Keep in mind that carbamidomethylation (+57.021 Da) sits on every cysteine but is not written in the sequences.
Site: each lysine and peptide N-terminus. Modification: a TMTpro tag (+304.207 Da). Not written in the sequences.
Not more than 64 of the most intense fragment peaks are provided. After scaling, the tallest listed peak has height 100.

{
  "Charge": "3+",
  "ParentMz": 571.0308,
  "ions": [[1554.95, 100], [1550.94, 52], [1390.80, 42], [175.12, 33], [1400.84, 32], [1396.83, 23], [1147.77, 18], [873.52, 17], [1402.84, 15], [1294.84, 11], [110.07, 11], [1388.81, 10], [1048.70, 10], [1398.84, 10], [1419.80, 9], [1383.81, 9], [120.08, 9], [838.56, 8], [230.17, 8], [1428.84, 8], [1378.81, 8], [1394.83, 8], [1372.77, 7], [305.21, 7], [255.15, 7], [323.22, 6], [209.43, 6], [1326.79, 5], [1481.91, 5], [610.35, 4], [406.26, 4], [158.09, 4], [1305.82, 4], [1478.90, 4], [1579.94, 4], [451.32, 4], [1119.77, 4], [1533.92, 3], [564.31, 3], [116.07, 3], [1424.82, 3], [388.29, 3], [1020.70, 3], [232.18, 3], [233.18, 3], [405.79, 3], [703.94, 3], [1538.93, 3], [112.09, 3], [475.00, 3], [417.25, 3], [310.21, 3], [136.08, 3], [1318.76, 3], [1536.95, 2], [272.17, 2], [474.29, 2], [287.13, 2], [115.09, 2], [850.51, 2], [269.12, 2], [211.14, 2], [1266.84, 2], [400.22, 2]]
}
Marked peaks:
112.09,imm(R-NH3)
120.08,imm(F)
158.09,y1-NH3
175.12,y1
287.13,y2-NH3
305.21,cleaved tag
310.21,internal PLV
400.22,y3-NH3
406.26,b1
417.25,y3
564.31,y4
838.56,b2
873.52,y7
1020.70,a4
1048.70,b4
1119.77,a5
1147.77,b5
1266.84,a6
1294.84,b6
1305.82,y8
Peptide call: TKPLVFLER
Conf.: 0.99
Elemental formula: C68[13C]14H137N15[15N]4O19; Precursor mass error: +1.0 ppm; Explained intensity: 25%; Bond coverage: 6 of 8; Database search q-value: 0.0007; Protein: Coiled-coil domain-containing protein 97 (CCDC97, A0A9F2N9P8); Location: 221-229; Protein's organism: Python bivittatus

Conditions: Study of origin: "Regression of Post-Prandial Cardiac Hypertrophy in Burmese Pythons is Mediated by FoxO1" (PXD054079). Organism: Python bivittatus. The study asks how post-prandial cardiac hypertrophy in Burmese pythons regresses during fasting after a meal. Python ventricular tissue from several feeding timepoints (2 pythons per timepoint, 2 preparations per ventricle) was profiled by TMT-based proteomics alongside transcriptomics, and FoxO1 function was tested in cultured cardiomyocytes treated with post-fed python plasma. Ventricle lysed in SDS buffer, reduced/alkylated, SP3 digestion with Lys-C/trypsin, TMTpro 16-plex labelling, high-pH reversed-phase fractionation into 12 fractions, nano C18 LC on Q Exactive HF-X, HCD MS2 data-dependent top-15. Recorded for this sample: material: heart ventricle tissue; mixed: pooled feeding timepoints (TMT multiplex). Protease for the digest: trypsin. Measurements were performed with Q Exactive HF-X as the instrument. Fragments with a clear isotope pattern were recalculated as singly charged ions.